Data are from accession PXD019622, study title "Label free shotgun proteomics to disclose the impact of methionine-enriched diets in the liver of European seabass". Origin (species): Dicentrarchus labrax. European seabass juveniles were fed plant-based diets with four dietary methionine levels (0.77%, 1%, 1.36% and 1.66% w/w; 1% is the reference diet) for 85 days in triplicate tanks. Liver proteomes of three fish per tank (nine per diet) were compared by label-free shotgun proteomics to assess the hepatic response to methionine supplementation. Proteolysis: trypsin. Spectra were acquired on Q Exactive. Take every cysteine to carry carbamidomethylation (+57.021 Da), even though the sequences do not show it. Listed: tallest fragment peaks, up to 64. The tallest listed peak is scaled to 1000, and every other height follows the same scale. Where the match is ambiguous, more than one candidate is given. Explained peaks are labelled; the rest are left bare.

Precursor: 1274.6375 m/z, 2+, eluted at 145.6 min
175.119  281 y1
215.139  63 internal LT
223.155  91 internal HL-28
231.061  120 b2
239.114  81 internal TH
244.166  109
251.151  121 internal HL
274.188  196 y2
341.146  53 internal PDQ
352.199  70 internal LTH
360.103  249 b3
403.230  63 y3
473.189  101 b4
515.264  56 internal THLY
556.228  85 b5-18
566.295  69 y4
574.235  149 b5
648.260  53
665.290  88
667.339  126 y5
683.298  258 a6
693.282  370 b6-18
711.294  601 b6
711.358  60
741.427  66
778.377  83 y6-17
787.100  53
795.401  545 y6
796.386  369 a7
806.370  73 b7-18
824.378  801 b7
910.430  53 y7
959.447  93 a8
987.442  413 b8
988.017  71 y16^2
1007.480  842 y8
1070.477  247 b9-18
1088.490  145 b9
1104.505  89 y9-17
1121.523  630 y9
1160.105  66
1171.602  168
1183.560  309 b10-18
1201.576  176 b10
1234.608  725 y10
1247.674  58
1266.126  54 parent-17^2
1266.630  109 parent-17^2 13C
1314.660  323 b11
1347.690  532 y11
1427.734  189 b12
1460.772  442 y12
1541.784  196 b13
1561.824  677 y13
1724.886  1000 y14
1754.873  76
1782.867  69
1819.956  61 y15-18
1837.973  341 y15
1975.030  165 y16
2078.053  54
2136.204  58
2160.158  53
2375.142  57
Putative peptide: DDELTHLYTLILNPDQTYEVR
Confidence in the match: 99%
Mods: none | Chemical formula: C113H174N28O39 | Mass error: +4.4 ppm | Backbone bonds with an ion: 19 of 20 | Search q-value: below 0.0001 | Observed mass: 2547.260 Da | Order taken from the database: none